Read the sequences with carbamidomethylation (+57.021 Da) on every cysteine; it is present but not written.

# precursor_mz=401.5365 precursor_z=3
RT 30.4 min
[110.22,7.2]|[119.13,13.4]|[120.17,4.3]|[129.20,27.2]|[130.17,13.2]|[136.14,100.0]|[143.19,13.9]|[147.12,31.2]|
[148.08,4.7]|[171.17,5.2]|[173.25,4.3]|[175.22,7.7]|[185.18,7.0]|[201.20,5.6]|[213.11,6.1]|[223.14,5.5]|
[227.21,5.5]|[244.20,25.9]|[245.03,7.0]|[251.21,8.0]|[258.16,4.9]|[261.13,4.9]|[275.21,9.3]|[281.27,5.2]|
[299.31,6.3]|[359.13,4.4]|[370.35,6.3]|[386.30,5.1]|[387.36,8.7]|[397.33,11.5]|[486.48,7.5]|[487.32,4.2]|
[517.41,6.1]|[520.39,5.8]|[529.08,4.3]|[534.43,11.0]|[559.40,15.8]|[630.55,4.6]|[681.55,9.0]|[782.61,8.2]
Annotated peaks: 147.12 [y1+ +K]; 397.33 [y3+ +HL]; 534.43 [y4+ +H]; 681.55 [y5+ +F]; 782.61 [y6+ +T]; 529.08 [b9++]; 129.20 [y1-H2O+]; 517.41 [y4-NH3+]; 110.22 [immonium H]; 136.14 [immonium Y]
Best candidate: YGAETFHHLK, firm
Elemental formula: C56H79N15O15; Theoretical neutral mass: 1201.5880 Da; Precursor error: -0.3 ppm; Backbone bonds with an ion: 5 of 9; Measured neutral mass: 1201.588 Da; Stretches of unproven order: Y1-E4, H8-L9

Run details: Enzyme used for proteolysis: trypsin. Note that fragmentation was by HCD. Low-resolution MS/MS; allow 0.5 m/z on fragment masses.